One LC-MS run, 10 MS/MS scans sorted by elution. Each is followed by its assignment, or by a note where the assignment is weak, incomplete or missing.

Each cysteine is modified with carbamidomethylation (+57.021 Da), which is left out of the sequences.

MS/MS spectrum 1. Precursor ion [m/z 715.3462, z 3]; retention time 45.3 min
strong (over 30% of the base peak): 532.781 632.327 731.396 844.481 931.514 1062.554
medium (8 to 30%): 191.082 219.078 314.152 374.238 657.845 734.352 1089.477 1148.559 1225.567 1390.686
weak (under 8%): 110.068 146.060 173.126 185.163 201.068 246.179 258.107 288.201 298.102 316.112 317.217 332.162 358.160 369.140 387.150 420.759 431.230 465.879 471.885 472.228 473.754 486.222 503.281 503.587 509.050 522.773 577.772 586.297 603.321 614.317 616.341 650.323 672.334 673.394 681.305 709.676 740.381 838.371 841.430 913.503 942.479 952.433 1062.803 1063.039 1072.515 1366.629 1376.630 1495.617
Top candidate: TRDEETIEDITTHQSVNR [fairly confident]
Explained intensity: 5% | Source protein: Adenylate kinase (adkA, A0A1N5VZU7) | Protein's organism: Cuniculiplasma divulgatum
Fragment annotation:
| m/z | ion |
|---|---|
| 1089.477 | b9 |
| 650.323 | y11++ |
| 740.381 | y6 |
| 709.676 | precursor-NH3+++ |
| 942.479 | y8 |
| 841.430 | y7 |
| 1072.515 | precursor++ |
| 603.321 | y5 |
| 586.297 | y5-NH3 |

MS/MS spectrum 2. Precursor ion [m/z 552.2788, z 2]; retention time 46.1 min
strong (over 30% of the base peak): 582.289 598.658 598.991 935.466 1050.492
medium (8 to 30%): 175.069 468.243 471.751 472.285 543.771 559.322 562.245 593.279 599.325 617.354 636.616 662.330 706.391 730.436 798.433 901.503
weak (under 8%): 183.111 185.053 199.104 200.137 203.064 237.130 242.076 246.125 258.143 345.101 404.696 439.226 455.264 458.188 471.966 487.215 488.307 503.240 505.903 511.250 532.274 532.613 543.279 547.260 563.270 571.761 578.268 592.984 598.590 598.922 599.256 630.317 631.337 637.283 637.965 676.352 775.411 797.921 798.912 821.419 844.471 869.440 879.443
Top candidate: DSGNLEVLEK [confident]
Explained intensity: 15% | Source protein: DUF1641 domain-containing protein (CPM_1393, A0A1N5VKH8) | Protein's organism: Cuniculiplasma divulgatum
Fragment annotation:
| m/z | ion |
|---|---|
| 901.503 | y8 |
| 617.354 | y5 |
| 543.771 | precursor-NH3++ |
| 730.436 | y6 |
| 175.069 | a2 |
| 258.143 | y2-H2O |
| 488.307 | y4 |
| 543.279 | precursor-H2O++ |
| 844.471 | y7 |
| 203.064 | b2 |
| 185.053 | b2-H2O |
| 487.215 | b5 |
| 242.076 | b3-H2O |

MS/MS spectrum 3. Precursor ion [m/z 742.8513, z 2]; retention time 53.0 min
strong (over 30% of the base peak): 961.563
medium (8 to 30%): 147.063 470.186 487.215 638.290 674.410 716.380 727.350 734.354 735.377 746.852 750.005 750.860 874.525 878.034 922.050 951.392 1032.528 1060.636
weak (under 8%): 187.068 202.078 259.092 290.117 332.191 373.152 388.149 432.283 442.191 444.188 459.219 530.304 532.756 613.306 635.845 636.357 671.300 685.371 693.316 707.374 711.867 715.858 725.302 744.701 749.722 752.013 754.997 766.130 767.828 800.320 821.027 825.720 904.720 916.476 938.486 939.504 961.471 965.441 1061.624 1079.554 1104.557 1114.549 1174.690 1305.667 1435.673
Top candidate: EEFYDQIEVANK [fairly confident]
Explained intensity: 5%
Fragment annotation:
| m/z | ion |
|---|---|
| 916.476 | y8 |
| 1079.554 | y9 |
| 332.191 | y3 |
| 259.092 | b2 |
| 388.149 | b3-H2O |

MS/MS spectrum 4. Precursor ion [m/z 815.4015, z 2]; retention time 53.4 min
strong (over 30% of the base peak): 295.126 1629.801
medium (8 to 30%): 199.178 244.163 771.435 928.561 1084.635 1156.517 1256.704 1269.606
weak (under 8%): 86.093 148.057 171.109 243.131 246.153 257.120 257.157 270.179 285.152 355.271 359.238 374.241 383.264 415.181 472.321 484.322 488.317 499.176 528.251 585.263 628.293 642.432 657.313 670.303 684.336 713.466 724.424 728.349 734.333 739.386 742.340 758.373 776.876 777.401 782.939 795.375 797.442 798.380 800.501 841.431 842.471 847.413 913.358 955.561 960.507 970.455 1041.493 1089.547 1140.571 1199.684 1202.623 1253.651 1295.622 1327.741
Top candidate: NPSELEILGDGTQEK [fairly confident]
Explained intensity: 27% | Source protein: Nucleoside-diphosphate-sugar epimerase (CPM_0046, A0A1N5S270) | Protein's organism: Cuniculiplasma divulgatum
Fragment annotation:
| m/z | ion |
|---|---|
| 1629.801 | precursor |
| 734.333 | y7 |
| 1089.547 | y10 |
| 847.413 | y8 |
| 1202.623 | y11 |
| 960.507 | y9 |
| 758.373 | y14++ |
| 670.303 | b6 |

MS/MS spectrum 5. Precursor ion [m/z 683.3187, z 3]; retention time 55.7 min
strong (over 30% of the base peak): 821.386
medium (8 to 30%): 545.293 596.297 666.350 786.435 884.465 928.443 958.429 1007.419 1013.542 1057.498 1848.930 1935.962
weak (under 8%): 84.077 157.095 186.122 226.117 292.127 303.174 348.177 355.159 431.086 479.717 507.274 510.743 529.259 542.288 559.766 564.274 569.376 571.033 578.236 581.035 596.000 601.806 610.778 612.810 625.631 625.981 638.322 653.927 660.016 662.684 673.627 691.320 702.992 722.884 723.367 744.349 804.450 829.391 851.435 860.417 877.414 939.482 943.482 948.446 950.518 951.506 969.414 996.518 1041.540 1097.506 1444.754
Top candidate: NDLHSTIFIPNYDDGNGR [tentative]
Fragment annotation:
| m/z | ion |
|---|---|
| 1007.419 | y9 |
| 1013.542 | a9 |
| 928.443 | b8 |
| 1041.540 | b9 |

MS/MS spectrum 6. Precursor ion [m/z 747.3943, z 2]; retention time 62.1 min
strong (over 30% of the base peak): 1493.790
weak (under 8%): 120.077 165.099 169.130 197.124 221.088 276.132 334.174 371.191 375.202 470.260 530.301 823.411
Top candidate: YGIPVPESYLVEK [fairly confident]
Explained intensity: 86% | Source protein: Succinate--CoA ligase [ADP-forming] subunit beta (sucC, A0A1N5VES4) | Protein's organism: Cuniculiplasma divulgatum
Fragment annotation:
| m/z | ion |
|---|---|
| 1493.790 | precursor |
| 334.174 | b3 |
| 221.088 | b2 |
| 530.301 | b5 |

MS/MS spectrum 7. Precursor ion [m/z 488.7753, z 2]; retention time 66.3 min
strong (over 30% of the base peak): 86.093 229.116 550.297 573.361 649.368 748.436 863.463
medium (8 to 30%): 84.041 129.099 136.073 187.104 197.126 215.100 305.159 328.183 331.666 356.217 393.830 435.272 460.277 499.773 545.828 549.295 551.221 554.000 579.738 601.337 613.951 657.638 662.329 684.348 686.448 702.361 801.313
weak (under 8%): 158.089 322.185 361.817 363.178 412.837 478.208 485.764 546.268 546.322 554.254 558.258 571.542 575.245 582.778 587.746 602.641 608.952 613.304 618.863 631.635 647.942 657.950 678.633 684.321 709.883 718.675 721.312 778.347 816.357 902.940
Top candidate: IDVVDIFR [confident]
Explained intensity: 40% | Source protein: Predicted CoA-binding protein (CPM_0247, A0A1N5SME1) | Protein's organism: Cuniculiplasma divulgatum
Fragment annotation:
| m/z | ion |
|---|---|
| 863.463 | y7 |
| 748.436 | y6 |
| 649.368 | y5 |
| 550.297 | y4 |
| 229.116 | b2 |
| 435.272 | y3 |
| 328.183 | b3 |
| 305.159 | y2-NH3 |
| 322.185 | y2 |

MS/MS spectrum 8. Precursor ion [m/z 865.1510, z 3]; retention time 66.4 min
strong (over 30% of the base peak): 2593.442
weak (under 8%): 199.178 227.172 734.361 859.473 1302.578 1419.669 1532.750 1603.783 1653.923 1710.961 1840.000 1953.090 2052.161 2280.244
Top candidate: ILSGGNVIEGPGNFVRPTIVTDLPK [fairly confident]
Explained intensity: 90% | Source protein: L-glutamate gamma-semialdehyde dehydrogenase (CPM_1334, A0A1N5VFG4) | Protein's organism: Cuniculiplasma divulgatum
Fragment annotation:
| m/z | ion |
|---|---|
| 2593.442 | precursor |
| 1953.090 | y18 |
| 1840.000 | y17 |
| 1710.961 | y16 |
| 2280.244 | y22 |
| 199.178 | a2 |
| 2052.161 | y19 |
| 859.473 | precursor-NH3+++ |
| 1653.923 | y15 |

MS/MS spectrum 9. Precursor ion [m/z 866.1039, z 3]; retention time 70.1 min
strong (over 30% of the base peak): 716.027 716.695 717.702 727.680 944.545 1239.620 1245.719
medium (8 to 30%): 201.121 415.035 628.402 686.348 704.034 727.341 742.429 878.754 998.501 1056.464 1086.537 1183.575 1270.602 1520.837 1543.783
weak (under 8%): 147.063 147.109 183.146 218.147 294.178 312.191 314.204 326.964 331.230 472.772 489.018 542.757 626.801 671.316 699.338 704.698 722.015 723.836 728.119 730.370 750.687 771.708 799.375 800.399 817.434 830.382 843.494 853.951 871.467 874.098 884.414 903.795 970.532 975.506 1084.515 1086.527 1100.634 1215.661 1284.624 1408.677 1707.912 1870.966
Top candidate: LSQDEIGLNLNEAIPVISSDKPED [tentative]
Fragment annotation:
| m/z | ion |
|---|---|
| 201.121 | b2 |
| 686.348 | b6 |
| 1086.527 | y10 |

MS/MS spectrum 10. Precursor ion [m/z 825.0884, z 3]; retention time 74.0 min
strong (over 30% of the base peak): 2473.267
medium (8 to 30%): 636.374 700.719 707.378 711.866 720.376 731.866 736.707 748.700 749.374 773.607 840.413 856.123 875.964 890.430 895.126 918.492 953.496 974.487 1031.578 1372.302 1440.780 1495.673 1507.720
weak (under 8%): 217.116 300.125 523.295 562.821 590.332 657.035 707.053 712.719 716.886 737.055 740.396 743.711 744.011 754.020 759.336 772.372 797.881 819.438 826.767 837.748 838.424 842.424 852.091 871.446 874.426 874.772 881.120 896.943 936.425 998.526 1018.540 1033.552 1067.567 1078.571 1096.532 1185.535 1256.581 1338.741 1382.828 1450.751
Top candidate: NGGAILGVIDGFSPLGVETEEDKR [tentative]
Fragment annotation:
| m/z | ion |
|---|---|
| 2473.267 | precursor |
| 974.487 | y18++ |
| 300.125 | b4 |
| 1078.571 | y20-H2O++ |
| 1450.751 | b16-H2O |

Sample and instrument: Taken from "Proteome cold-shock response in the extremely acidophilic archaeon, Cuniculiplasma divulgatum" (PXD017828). The sample was sourced from Cuniculiplasma divulgatum. Protein cleavage by trypsin.